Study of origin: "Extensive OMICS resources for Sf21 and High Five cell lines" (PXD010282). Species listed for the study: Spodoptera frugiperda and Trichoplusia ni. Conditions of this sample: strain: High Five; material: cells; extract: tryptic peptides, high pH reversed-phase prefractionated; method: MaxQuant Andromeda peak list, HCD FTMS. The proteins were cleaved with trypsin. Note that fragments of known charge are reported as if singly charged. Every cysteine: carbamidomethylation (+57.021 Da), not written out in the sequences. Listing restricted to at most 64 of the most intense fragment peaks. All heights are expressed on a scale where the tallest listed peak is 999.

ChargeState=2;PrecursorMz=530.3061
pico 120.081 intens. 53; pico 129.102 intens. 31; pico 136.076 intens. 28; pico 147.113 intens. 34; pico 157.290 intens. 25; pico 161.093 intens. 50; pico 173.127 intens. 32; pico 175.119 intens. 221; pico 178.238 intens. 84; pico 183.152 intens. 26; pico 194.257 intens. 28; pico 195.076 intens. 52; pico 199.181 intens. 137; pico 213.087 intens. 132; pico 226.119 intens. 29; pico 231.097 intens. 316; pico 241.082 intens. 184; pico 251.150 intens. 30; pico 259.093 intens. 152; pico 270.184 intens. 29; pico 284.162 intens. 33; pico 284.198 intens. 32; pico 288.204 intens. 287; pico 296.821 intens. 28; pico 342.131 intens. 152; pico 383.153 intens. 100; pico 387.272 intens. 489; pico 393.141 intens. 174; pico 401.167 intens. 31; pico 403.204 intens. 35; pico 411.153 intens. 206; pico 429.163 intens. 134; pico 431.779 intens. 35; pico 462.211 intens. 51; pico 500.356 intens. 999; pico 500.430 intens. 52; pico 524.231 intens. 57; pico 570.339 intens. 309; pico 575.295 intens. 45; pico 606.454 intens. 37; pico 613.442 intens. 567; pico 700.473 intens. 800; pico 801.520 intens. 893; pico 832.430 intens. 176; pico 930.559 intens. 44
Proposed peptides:
- EETSLLVLR (confidence 99%)
PTMs: none | Formula: C46H82N12O16 | Mass error: +0.4 ppm | Share of listed intensity explained: 70% | Bonds covered: 8 of 8 | Observed mass: 1058.598 Da | Order not fixed by the main ion series: none
Interpreted peaks: 175.12 -> y1+ +R; 288.20 -> y2+ +L; 387.27 -> y3+ +V; 500.36 -> y4+ +L; 613.44 -> y5+ +L; 700.47 -> y6+ +S; 801.52 -> y7+ +T; 930.56 -> y8+ +E; 259.09 -> b2+ +EE; 241.08 -> b2-H2O+; 342.13 -> b3-H2O+; 429.16 -> b4-H2O+; 231.10 -> a2+